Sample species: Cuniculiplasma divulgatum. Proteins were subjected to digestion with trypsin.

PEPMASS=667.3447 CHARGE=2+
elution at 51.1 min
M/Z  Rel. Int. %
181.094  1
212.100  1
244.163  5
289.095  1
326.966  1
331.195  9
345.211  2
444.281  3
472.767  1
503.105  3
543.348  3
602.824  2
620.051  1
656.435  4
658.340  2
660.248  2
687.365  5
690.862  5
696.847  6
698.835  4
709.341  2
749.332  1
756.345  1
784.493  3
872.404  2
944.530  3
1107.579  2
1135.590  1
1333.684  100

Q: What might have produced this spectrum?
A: EPYC[Carbamidomethyl]QLVISPK (prob. 99%)

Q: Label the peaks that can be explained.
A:
244.163  y(2)+
331.195  y(3)+
444.281  y(4)+
472.767  y(8)++
543.348  y(5)+
602.824  y(10)++
656.435  y(6)+
658.340  precursor-H2O++
660.248  b(5)-H2O+
784.493  y(7)+
872.404  b(7)-H2O+
944.530  y(8)+
1107.579  y(9)+
1333.684  precursor+